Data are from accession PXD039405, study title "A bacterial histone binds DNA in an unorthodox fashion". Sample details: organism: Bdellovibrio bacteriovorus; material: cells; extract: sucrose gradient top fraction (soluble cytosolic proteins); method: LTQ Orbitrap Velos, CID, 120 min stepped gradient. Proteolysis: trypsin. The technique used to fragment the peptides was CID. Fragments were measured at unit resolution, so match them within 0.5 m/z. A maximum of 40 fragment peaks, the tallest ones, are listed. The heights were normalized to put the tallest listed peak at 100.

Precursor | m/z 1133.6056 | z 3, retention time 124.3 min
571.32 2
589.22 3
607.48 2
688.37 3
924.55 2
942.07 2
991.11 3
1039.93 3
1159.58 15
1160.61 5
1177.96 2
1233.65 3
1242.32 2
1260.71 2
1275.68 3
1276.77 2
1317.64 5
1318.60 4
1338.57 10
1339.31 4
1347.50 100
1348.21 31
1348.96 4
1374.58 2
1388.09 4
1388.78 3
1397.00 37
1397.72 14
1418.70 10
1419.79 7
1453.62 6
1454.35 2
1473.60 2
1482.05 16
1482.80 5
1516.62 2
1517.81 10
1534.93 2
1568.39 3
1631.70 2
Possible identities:
* YTTAGIVPIQVHFSGPVNVTGTPTLELETGATK (strong, 90%)
PTMs: none | Monoisotopic mass: 3397.7769 Da | Intensity explained: 74% | Backbone bonds with an ion: 12 of 32 | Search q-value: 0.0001 | Source protein: Putative UVB-resistance protein (Bd2486, Q6MKB8) | Organism: Bdellovibrio bacteriovorus | Order taken from the database: Y1-A4, G5-I6, P8-I9, V11-V17, P23-L27, E28-K33
Matched peaks: b7-H2O at 688.37, b19^2+ at 991.11, y11 at 1159.58, y11 isotope at 1160.61, y23^2+ at 1177.96, y24^2+ at 1242.32, y12 at 1260.71, y13 at 1317.64, y13 isotope at 1318.60, y26-H2O^2+ or y26-NH3^2+ at 1338.57, y26^2+ at 1347.50, y27^2+ at 1397.00, b27^2+ at 1397.72, y14 at 1418.70, y14 isotope at 1419.79, y29^2+ at 1482.05, y15 at 1517.81, y16 at 1631.70